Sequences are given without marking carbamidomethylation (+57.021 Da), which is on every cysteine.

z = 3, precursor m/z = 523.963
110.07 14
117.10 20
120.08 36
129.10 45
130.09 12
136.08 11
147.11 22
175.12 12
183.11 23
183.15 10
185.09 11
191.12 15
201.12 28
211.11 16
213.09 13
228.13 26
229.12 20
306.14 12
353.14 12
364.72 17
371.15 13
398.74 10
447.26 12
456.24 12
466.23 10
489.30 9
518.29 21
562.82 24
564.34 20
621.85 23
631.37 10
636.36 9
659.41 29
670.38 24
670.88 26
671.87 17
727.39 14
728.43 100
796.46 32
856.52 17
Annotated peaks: y1 147.11, y5 489.30, y7 659.41, y8 796.46, y8(2+) 398.74, y11(2+) 562.82, y12(2+) 636.36, y13(2+) 671.87, b2 228.13, b8(2+) 456.24, y1-18 129.10, y1-17 130.09, y14-17(2+) 727.39, b2-17 211.11, internal AFS 306.14, imm. H 110.07, imm. F 120.08
Sequence: VQAFSLQHGITAGIK, probability 99%
Mods: none | Elemental formula: C71H116N20O20 | Matched intensity: 42% | Bonds covered: 7 of 14 | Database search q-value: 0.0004 | Measured neutral mass: 1568.867 Da | Order not shown by the fragments: V1-Q2, S5-Q7, G9-I10, T11-I14

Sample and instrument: Proteins extracted in Laemmli buffer with DTT, sonication, 95 °C, then urea; SDS-PAGE in-gel tryptic digest; label-free nanoLC-MS/MS on C18 with Q Exactive HF, data-dependent top-20 HCD; X!Tandem search against metagenomes. Conditions of this sample: organism: microbial mat metagenome (Epsilon- and Gammaproteobacteria); material: filamentous microbial biofilm; setting: shallow-water marine gas vent, about 3 m depth; extract: total protein, Laemmli buffer and urea, in-gel trypsin digest; method: label-free nanoLC-MS/MS, C18, Q Exactive HF, data-dependent acquisition. The protease used was trypsin.